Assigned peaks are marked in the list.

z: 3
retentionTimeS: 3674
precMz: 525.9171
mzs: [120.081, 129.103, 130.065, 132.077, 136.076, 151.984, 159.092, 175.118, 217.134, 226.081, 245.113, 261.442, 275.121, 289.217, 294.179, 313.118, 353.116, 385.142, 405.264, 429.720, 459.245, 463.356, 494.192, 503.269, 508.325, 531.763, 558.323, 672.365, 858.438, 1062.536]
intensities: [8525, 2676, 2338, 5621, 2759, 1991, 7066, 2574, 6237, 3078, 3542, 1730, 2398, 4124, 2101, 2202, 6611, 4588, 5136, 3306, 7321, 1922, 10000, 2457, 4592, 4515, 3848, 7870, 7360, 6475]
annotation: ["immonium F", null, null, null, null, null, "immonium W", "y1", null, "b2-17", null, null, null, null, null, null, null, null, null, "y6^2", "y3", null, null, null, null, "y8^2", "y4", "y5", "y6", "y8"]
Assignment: NQGDVGFWNVHFR
Confidence: 99%
Molecular formula: C72H98N22O19
Precursor mass error: -5.3 ppm
Bond coverage: 6 of 12
Protein: DNA, SC020 (AO090020000144, Q2U4Z2)
Position in protein: 524-536
Protein's organism: Aspergillus oryzae
Order taken from the database: N1-V5, G6-F7, H11-F12

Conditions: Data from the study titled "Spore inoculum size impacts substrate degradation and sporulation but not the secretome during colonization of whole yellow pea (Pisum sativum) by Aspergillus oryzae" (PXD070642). Organisms in this study: Lathyrus oleraceus and Aspergillus oryzae RIB40. Experimental condition: material: aqueous extract of colonized pea; time: 7 days; medium: whole yellow pea (solid-state fermentation). The peptides result from digestion with trypsin. Tandem mass spectra were obtained on Orbitrap Exploris 480.